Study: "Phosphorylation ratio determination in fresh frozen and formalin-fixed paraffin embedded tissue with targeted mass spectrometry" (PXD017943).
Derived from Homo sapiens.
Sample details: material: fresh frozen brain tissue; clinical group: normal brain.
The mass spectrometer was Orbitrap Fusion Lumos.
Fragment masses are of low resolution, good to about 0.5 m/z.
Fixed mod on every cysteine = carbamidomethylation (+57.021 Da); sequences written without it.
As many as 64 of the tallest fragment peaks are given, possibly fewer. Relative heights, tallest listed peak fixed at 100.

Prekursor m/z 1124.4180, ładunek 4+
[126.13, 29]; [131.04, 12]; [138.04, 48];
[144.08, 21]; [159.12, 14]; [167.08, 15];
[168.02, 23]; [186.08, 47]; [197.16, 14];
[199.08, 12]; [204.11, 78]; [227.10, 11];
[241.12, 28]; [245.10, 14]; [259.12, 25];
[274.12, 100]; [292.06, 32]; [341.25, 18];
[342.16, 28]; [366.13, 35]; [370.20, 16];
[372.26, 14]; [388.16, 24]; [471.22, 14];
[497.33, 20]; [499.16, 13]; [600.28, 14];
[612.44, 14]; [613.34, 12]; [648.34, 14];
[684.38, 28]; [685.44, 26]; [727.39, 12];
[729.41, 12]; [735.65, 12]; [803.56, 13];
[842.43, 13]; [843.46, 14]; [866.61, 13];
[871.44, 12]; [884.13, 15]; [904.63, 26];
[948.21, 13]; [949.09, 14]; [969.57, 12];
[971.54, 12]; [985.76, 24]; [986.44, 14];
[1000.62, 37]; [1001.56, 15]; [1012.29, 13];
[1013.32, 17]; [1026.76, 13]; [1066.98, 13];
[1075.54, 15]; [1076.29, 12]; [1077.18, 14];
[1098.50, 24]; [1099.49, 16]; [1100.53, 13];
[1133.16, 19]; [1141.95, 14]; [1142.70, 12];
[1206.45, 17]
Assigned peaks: no assignments
Candidate sequences: no peptide assigned
Measured neutral mass: 4493.643 Da